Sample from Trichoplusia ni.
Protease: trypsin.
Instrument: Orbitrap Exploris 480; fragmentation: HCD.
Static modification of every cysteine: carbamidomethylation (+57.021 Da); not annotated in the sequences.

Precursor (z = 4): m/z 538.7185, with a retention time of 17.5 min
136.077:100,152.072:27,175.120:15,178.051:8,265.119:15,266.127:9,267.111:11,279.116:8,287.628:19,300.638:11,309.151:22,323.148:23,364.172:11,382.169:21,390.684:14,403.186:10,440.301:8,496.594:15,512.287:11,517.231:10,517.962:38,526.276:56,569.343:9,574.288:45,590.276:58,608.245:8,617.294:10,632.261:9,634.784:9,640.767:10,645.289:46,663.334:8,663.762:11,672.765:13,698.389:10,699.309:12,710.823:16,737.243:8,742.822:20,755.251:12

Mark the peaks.
175.120 is y1, 590.276 is y5, 364.172 is y6²⁺, 608.245 is y10²⁺, 672.765 is y11²⁺, 266.127 is b3, 403.186 is b4, 287.628 is b6²⁺, 645.289 is b7, 323.148 is b7²⁺, 526.276 is y5-CH4SO, 663.334 is y6-CH4SO, 640.767 is y11-CH4SO²⁺, 663.762 is y11-H2O²⁺, 279.116 is b6-NH3²⁺, 617.294 is a7, 267.111 is int(EH), 136.077 is imm(Y)

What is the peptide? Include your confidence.
GAHHGNAYEEDDEHPGM(+15.99)NR - fairly high, 95%

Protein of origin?
DnaJ homolog subfamily A member 1 (LOC113500490, A0A7E5W8U8), residues 380 to 398.

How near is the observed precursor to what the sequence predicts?
Calculation gives m/z 538.7188, hence an error of -0.5 ppm.